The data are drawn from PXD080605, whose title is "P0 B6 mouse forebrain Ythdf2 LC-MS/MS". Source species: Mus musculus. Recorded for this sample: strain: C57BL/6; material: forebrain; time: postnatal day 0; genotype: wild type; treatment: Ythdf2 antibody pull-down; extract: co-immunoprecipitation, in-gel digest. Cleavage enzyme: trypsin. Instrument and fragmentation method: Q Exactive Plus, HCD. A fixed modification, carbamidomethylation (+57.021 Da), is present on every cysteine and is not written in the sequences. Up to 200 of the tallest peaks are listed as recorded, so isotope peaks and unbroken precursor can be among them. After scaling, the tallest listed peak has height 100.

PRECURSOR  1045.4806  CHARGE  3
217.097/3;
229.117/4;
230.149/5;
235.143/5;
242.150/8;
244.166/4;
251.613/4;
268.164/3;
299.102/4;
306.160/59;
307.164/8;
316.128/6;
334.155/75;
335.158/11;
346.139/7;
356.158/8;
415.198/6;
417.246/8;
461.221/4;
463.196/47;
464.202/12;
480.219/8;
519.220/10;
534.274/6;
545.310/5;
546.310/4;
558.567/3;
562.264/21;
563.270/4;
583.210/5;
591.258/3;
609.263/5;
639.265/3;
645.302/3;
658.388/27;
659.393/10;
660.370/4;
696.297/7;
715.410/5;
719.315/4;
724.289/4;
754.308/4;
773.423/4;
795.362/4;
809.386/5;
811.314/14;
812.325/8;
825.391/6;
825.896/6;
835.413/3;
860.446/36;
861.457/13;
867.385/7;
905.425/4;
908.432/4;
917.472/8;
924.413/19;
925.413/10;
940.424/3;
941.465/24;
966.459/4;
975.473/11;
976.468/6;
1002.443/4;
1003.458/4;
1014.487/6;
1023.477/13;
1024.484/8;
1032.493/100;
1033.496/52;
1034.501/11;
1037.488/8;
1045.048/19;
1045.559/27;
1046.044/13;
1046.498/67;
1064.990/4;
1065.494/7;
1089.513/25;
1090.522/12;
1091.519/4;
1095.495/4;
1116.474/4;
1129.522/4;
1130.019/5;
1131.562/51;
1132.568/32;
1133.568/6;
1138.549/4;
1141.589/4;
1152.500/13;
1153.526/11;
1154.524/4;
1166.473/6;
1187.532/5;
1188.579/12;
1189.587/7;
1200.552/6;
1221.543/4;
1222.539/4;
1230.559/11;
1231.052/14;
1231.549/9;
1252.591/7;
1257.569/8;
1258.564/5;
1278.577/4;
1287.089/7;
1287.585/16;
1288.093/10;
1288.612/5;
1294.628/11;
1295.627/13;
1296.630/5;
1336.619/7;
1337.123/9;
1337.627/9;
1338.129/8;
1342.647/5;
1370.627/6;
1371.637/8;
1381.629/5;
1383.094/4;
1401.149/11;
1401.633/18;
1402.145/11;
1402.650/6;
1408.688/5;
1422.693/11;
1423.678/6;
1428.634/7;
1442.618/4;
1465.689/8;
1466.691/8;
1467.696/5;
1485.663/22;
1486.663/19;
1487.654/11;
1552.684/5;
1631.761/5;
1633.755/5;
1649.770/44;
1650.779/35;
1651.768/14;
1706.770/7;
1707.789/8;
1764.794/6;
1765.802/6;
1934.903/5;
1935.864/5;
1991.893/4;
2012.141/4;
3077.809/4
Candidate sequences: no peptide assigned
Precursor neutral mass: 3133.420 Da